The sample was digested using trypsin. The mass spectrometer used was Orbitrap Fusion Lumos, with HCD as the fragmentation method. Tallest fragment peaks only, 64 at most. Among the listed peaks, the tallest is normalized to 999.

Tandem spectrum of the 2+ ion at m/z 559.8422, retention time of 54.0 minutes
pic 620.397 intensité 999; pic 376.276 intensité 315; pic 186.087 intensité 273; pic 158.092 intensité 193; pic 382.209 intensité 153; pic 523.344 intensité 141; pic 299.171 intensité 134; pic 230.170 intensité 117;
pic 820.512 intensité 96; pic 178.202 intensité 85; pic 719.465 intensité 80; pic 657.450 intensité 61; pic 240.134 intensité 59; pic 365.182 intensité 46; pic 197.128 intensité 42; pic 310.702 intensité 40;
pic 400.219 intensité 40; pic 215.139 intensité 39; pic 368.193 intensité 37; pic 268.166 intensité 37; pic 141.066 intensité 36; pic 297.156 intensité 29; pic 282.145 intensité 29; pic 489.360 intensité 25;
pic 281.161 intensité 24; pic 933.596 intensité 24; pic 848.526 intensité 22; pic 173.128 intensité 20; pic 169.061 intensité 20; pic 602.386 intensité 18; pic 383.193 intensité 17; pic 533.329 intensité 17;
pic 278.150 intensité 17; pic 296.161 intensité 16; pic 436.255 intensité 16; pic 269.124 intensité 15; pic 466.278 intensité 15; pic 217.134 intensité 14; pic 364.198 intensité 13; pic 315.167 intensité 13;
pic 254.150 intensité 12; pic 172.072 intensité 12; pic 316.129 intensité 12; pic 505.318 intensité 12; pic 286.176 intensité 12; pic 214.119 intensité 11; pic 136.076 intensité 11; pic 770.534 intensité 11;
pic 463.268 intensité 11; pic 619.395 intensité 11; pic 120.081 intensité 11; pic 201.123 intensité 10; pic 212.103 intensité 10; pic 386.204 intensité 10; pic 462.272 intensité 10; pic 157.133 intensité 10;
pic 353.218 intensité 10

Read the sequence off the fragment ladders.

Charge 2+ and m/z 559.8422 put the neutral mass of the precursor at 1117.670 Da.

y ions, from the C-terminus, starting at water plus a proton (19.018):
y1 376.276: +357.258 = K(+229.16)
y2 523.344: +147.068 = F
y3 620.397: +97.053 = P
y4 719.465: +99.068 = V
y5 820.512: +101.047 = T
y6 933.596: +113.084 = L/I
Gap between the last y ion and the whole peptide (MH+): 185.08 = a gap that fits A + N, or G + Q (order open)

The b ions, taken from the N-terminus, build up from a proton (1.007):
b2 186.087: +185.080 = a gap that fits A + N, or G + Q (order open)
b3 299.171: +113.084 = L/I
b4 400.219: +101.048 = T

Partial sequence: [gap 185.080]LTVPFK(tmt). L stands for leucine or isoleucine, which have the same mass.

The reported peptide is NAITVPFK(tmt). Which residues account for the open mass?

NA accounts for the 185.080 gap (calc. 185.080).
Calculated mass 1117.670 Da; observed 1117.670 Da.

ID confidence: 99%
Marked peaks: 120.081 -> immonium F; 158.092 -> a_2+; 169.061 -> b_2-NH3+; 173.128 -> internal TV-CO; 186.087 -> b_2+; 197.128 -> internal VP; 201.123 -> internal TV; 215.139 -> internal IT; 230.170 -> tag ion; 268.166 -> internal AIT-H2O; 281.161 -> b_3-H2O+; 282.145 -> b_3-NH3+; 286.176 -> internal AIT; 299.171 -> b_3+; 376.276 -> y_1+; 382.209 -> b_4-H2O+; 383.193 -> b_4-NH3+; 400.219 -> b_4+; 523.344 -> y_2+; 602.386 -> y_3-H2O+; 620.397 -> y_3+; 719.465 -> y_4+; 820.512 -> y_5+; 933.596 -> y_6+